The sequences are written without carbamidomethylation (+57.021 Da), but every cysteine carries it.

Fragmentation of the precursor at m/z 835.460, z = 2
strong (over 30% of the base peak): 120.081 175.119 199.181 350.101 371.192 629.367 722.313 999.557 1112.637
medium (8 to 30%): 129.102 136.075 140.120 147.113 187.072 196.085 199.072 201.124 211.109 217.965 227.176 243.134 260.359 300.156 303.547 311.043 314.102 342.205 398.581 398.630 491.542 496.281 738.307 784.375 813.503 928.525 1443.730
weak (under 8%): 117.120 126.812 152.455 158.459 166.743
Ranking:
* LLDSELADALGGLLNR: almost certain
Modified residues: none; Intensity explained: 43%; Observed mass: 1668.905 Da
Fragment annotation:
  199.181 a2
  175.119 y1
  371.192 LADA internal
  999.557 y10
  629.367 y6
  1112.637 y11
  928.525 y9
  1443.730 y14
  813.503 y8
  342.205 b3
  227.176 b2
  300.156 LAD internal

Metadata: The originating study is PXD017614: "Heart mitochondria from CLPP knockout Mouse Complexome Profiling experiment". Taxonomy: Mus musculus. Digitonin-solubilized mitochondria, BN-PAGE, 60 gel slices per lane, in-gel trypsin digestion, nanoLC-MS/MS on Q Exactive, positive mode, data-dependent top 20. Sample conditions: material: heart mitochondria; extract: digitonin, BN-PAGE gel slices. Protease: trypsin. MS used: Q Exactive. Note that fragments of known charge are reported as if singly charged.